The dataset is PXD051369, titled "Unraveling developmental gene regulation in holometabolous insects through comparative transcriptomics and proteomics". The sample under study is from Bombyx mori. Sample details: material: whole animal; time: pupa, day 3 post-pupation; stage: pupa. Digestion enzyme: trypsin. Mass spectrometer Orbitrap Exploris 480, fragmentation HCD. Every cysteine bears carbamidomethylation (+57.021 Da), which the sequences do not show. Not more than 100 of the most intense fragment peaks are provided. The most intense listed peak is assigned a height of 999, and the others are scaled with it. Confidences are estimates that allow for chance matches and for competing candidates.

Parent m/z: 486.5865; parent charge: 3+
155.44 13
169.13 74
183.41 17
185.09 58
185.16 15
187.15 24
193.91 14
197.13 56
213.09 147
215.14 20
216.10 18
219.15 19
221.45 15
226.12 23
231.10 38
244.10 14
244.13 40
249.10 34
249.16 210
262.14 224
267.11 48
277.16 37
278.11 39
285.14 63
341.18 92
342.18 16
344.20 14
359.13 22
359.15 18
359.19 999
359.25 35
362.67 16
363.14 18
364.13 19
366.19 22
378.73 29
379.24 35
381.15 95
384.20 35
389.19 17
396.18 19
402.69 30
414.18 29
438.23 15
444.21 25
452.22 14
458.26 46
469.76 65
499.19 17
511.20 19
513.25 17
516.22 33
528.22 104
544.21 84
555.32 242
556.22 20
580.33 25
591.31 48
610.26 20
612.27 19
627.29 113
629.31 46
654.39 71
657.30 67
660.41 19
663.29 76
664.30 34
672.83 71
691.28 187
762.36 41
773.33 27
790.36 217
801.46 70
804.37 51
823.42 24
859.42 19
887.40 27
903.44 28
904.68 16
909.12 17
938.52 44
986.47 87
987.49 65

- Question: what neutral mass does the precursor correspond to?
  Take the m/z, subtract 1.00728, multiply what remains by 3, and you get 1456.738 Da.

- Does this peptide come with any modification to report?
  Nope.

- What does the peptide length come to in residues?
  Length: 12 residues.

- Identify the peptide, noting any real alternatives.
  IYNEHFVPVPDK 99%

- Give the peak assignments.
  internal-VP-CO 169.13; internal-PD-CO 185.09; internal-VP 197.13; internal-PD 213.09; y2-H2O 244.13; internal-EH-H2O 249.10; a2 249.16; y2 262.14; internal-EH 267.11; b2 277.16; internal-YN 278.11; internal-HF 285.14; y3-H2O 341.18; internal-FVP 344.20; y3 359.19; internal-NEH 381.15; internal-HFV 384.20; b6²⁺ 402.69; b7²⁺ 452.22; y4 458.26; y8²⁺ 469.76; internal-EHFV 513.25; internal-NEHF 528.22; internal-YNEH 544.21; y5 555.32; y10²⁺ 591.31; a5 629.31; y6 654.39; b5 657.30; y11²⁺ 672.83; y7 801.46; b6 804.37; b7 903.44; y8 938.52

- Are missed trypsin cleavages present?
  No.

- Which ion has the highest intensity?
  For m/z 359.19, the assignment is y3: the last 3 residues (PDK), charge 1+.

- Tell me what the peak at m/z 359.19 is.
  m/z 359.19 is due to y3, that is, the last 3 residues (PDK), charge 1+.

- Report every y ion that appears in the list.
  y2, y3, y4, y5, y6, y7, y8, y10 and y11.